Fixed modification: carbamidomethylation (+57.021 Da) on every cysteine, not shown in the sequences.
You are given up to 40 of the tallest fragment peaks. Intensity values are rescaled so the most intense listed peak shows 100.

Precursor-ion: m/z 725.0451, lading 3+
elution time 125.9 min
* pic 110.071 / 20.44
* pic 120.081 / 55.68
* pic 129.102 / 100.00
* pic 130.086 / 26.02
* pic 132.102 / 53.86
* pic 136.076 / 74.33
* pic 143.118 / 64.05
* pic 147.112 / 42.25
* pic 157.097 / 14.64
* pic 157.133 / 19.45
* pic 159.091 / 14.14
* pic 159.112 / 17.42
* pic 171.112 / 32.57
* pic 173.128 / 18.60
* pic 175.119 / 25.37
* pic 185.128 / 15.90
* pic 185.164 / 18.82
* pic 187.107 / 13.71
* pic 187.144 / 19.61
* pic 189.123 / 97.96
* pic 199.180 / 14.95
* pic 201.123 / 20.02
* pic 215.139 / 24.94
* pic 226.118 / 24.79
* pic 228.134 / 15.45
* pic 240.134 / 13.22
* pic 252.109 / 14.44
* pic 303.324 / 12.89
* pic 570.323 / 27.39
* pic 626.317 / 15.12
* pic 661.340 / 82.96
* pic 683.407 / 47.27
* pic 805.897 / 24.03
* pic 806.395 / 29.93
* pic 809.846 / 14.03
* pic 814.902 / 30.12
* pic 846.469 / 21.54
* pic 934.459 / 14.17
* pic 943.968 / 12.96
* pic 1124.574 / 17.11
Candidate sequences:
* KIEAQIYM[+15.9949]NKYETLGSVGL	90%
Elemental formula: C97H157N23O31S
Theoretical neutral mass: 2172.1137 Da
Backbone bonds with an ion: 6 of 18
Neutral mass: 2172.113 Da
Residues the ladder does not order: K1-Q5, M8-T13, L14-V17
Annotation: 189.12 = y(2) | 136.08 = imm. Y | 132.10 = y(1) | 683.41 = b(6) | 171.11 = y(2)-H2O | 814.90 = b(13)++ | 806.40 = b(13)-NH3++ | 570.32 = b(5) | 805.90 = b(13)-H2O++ | 846.47 = b(7) | 934.46 = b(16)-H2O++

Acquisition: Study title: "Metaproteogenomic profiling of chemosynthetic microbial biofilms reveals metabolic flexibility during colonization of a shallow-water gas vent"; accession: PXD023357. Cleavage enzyme: trypsin.